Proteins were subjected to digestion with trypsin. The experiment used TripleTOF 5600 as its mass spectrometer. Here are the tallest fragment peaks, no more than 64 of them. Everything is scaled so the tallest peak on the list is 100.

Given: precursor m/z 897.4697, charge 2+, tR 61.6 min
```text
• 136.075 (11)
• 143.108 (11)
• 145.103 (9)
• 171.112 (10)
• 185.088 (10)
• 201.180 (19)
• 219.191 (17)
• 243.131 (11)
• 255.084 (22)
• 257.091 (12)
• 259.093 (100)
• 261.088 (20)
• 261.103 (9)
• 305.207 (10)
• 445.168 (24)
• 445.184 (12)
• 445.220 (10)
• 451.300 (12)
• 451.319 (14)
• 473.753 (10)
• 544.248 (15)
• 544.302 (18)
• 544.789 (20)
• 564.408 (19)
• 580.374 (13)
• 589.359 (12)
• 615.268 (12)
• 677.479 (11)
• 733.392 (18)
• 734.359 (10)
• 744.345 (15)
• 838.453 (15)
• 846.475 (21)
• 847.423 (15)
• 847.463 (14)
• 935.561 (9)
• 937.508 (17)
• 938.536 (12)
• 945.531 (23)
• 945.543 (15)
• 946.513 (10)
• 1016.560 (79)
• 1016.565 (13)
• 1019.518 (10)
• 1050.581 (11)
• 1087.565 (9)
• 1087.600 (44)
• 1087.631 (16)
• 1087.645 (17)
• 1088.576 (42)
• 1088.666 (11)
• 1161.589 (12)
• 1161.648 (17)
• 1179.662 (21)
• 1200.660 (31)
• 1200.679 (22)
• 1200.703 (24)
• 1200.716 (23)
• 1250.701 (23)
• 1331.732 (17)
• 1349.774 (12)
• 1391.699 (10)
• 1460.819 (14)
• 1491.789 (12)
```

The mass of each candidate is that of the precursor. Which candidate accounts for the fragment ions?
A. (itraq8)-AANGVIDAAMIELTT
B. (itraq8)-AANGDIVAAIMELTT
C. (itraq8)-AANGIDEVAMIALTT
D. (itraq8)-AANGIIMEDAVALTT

Answer: B
A count of matched b and y ions gives 4 for A, 7 for B, 1 for C and 0 for D.

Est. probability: 0.90
Peak assignments: 1087.600 b9 | 945.531 b7 | 1200.679 b10 | 846.475 b6 | 544.302 b3-NH3 | 733.392 b5 | 1331.732 b11 | 1016.565 b8 | 445.220 y4-H2O